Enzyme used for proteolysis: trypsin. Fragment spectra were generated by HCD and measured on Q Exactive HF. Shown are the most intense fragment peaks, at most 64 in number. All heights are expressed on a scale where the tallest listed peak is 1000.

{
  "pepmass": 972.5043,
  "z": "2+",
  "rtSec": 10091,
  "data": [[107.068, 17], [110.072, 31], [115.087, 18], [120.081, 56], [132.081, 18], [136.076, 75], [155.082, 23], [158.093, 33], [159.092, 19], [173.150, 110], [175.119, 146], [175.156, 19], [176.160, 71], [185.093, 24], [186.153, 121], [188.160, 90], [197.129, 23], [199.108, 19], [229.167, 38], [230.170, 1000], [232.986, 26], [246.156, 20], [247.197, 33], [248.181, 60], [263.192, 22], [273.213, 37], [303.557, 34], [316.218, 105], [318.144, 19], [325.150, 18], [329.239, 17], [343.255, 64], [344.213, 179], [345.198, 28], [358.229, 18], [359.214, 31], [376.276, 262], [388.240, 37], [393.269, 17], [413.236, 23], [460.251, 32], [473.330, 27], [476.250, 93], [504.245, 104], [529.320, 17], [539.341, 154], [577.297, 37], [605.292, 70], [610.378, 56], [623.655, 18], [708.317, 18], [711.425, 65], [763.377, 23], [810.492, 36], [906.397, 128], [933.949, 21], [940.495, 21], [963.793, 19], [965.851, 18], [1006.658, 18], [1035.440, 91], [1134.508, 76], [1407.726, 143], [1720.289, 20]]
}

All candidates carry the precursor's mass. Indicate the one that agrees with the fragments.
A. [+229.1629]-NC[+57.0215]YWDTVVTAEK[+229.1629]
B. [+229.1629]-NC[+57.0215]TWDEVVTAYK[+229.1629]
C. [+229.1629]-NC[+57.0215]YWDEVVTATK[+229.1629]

B, which is [+229.1629]-NC[+57.0215]TWDEVVTAYK[+229.1629]. Matched b and y ions per candidate: 3 for A, 11 for B and 3 for C.

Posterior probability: 0.99
Matched peaks:
- y1, 376.276
- y2, 539.341
- y3, 610.378
- y4, 711.425
- y5, 810.492
- b1, 344.213
- b2, 504.245
- b3, 605.292
- b5, 906.397
- b6, 1035.440
- b7, 1134.508
- a1, 316.218
- a2, 476.250
- a3, 577.297
- imm(Y), 136.076
- imm(W), 159.092
- tag ion, 230.170